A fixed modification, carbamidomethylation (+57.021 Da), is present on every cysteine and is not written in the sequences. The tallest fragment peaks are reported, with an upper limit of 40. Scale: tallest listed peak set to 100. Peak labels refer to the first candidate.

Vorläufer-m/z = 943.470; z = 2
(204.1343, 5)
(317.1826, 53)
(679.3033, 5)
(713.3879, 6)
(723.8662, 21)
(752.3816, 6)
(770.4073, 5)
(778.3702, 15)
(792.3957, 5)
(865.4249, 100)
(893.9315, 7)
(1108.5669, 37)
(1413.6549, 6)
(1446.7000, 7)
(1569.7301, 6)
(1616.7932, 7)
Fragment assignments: 204.13 (y2 +GK), 317.18 (y3 +P[Oxidation]), 713.39 (y7), 770.41 (y8 +G), 1108.57 (y12), 723.87 (y16++), 752.38 (y17++ +G), 1616.79 (y18 +P[Oxidation]), 865.42 (y19++ +P[Oxidation]), 893.93 (y20++ +G), 778.37 (b9)
Proposed sequence: VGP[Oxidation]P[Oxidation]GPP[Oxidation]GAP[Oxidation]GPAGPLGEP[Oxidation]GK
Probability correct: 65%
Alternative assignments: none
Neutral mass: 1884.925 Da

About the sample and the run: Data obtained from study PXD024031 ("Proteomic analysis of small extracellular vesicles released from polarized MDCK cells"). This sample is of Canis lupus familiaris origin. Recorded for this sample: strain: MDCK; material: small extracellular vesicles (100,000 g pellet) from conditioned medium; medium: culture medium without fetal bovine serum. Cleavage enzyme: trypsin. Recorded on Q Exactive.